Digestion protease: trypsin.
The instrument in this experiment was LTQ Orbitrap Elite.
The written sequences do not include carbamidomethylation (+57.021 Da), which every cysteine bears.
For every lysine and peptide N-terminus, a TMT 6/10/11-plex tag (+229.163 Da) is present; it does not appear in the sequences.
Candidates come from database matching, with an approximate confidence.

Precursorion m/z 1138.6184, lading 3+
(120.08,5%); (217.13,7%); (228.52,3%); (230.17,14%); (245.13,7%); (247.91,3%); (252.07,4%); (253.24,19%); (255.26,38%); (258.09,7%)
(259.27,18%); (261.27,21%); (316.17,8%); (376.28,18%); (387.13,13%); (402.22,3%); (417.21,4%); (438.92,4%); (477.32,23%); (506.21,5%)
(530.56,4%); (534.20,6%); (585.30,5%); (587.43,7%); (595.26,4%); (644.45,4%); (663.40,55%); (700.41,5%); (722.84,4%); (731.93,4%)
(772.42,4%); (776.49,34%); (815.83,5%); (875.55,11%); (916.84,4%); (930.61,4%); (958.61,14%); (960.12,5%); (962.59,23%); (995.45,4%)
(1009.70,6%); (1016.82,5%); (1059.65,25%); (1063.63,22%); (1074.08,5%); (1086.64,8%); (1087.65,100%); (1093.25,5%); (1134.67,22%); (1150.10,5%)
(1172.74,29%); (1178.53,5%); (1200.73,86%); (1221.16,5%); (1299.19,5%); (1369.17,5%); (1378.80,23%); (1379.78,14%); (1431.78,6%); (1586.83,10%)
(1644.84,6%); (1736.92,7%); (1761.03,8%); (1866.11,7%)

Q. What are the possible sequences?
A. KGQSVEIPCEFTSNPFATSVIWTK [99%]

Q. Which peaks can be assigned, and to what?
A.
120.08: immonium F
217.13: internal PF-CO
230.17: whole tag
245.13: internal PF
258.09: internal PC
316.17: internal PFA
376.28: y1
387.13: internal PCE
417.21: internal PFAT
477.32: y2
534.20: internal PCEF
587.43: b1
644.45: b2
663.40: y3
776.49: y4
875.55: y5
958.61: b5
962.59: y6
1059.65: a6
1063.63: y7
1087.65: b6
1134.67: y8
1172.74: a7
1200.73: b7
1378.80: y10

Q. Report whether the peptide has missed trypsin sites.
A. Yes; the enzyme missed 1, after K1.

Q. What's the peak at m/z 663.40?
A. That peak, m/z 663.40, is y3: the last 3 residues (WTK), charge 1+.

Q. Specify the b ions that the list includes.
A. b1, b2, b5, b6 and b7.